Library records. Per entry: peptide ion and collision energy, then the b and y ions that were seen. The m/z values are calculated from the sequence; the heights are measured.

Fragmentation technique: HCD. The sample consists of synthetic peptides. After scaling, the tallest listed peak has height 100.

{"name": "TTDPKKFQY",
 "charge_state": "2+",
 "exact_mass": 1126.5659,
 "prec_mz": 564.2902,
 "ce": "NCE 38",
 "msms": [[182.081, 27, "y1"], [203.103, 39, "b2"], [310.140, 8, "y2"], [318.130, 12, "b3"], [405.729, 100, "y6++"], [409.724, 1, "b7++"], [457.208, 5, "y3"], [463.243, 6, "y7++"], [473.753, 2, "b8++"], [513.766, 6, "y8++"], [585.303, 38, "y4"], [671.372, 5, "b6"], [713.398, 27, "y5"], [810.451, 83, "y6"], [818.441, 7, "b7"], [925.478, 9, "y7"], [1026.526, 1, "y8"]]}

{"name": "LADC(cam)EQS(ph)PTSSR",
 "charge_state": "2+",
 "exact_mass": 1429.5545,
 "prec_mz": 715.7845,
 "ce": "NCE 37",
 "msms": [[175.119, 22, "y1"], [185.128, 27, "b2"], [262.151, 18, "y2"], [300.155, 18, "b3"], [349.183, 20, "y3"], [450.231, 9, "y4"], [547.283, 100, "y5"], [714.282, 7, "y6"], [1131.414, 7, "y9"], [1246.441, 6, "y10"]]}

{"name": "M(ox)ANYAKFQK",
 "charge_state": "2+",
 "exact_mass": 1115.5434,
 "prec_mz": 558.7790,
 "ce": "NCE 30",
 "msms": [[147.113, 90, "y1"], [219.080, 79, "b2"], [275.171, 21, "y2"], [333.123, 46, "b3"], [422.240, 67, "y3"], [449.743, 26, "y7++"], [485.261, 8, "y8++"], [496.186, 21, "b4"], [621.372, 72, "y5"], [695.318, 5, "b6"], [784.435, 64, "y6"], [842.387, 18, "b7"], [898.478, 100, "y7"], [969.515, 38, "y8"], [970.445, 28, "b8"]]}

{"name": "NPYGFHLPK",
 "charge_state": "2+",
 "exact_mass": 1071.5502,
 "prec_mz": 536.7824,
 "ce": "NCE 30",
 "msms": [[147.113, 8, "y1"], [212.103, 9, "b2"], [244.166, 67, "y2"], [349.703, 2, "y6++"], [357.250, 13, "y3"], [375.166, 13, "b3"], [431.235, 21, "y7++"], [432.188, 2, "b4"], [479.761, 100, "y8++"], [494.309, 7, "y4"], [579.256, 2, "b5"], [641.377, 7, "y5"], [698.398, 55, "y6"], [716.315, 10, "b6"], [829.399, 17, "b7"], [861.462, 36, "y7"], [958.515, 7, "y8"]]}

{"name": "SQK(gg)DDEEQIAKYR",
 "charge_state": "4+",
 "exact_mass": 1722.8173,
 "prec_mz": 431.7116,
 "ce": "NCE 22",
 "msms": [[175.119, 2, "y1"], [216.098, 28, "b2"], [229.622, 13, "b3++"], [269.161, 3, "y4++"], [287.135, 9, "b4++"], [325.703, 2, "y5++"], [338.182, 3, "y2"], [344.648, 7, "b5++"], [346.186, 2, "y8+++"], [384.528, 4, "y9+++"], [389.732, 10, "y6++"], [454.253, 49, "y7++"], [466.277, 6, "y3"], [503.583, 100, "y11+++"], [518.775, 43, "y8++"], [546.269, 7, "y12+++"], [573.263, 2, "b4"], [576.288, 42, "y9++"], [633.802, 51, "y10++"], [650.398, 7, "y5"], [688.290, 2, "b5"]]}

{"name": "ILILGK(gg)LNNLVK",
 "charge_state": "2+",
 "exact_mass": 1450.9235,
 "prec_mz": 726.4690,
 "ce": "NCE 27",
 "msms": [[147.113, 11, "y1"], [227.175, 69, "b2"], [246.181, 7, "y2"], [340.259, 57, "b3"], [359.265, 3, "y3"], [453.344, 11, "b4"], [471.790, 1, "y7++"], [473.308, 6, "y4"], [500.301, 8, "y8++"], [510.365, 3, "b5"], [556.843, 30, "y9++"], [587.351, 15, "y5"], [603.882, 2, "b10++"], [613.385, 60, "y10++"], [669.927, 22, "y11++"], [700.435, 20, "y6"], [752.503, 10, "b6"], [865.587, 6, "b7"], [942.573, 15, "y7"], [979.630, 2, "b8"], [999.595, 100, "y8"], [1093.673, 2, "b9"], [1112.679, 65, "y9"], [1206.757, 6, "b10"], [1225.763, 27, "y10"], [1305.825, 9, "b11"]]}

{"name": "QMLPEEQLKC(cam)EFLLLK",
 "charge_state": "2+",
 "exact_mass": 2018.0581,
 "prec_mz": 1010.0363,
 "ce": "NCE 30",
 "msms": [[147.113, 13, "y1"], [260.106, 59, "b2"], [260.197, 26, "y2"], [373.190, 48, "b3"], [373.281, 17, "y3"], [486.365, 8, "y4"], [633.433, 7, "y5"], [710.897, 7, "y11++"], [762.476, 2, "y6"], [767.357, 2, "b12++"], [823.945, 100, "y13++"], [856.387, 2, "b7"], [880.487, 30, "y14++"], [922.507, 13, "y7"], [946.007, 2, "y15++"], [969.471, 5, "b8"], [1050.602, 14, "y8"], [1163.686, 11, "y9"], [1291.744, 6, "y10"], [1420.787, 3, "y11"], [1549.829, 3, "y12"], [1646.882, 40, "y13"]]}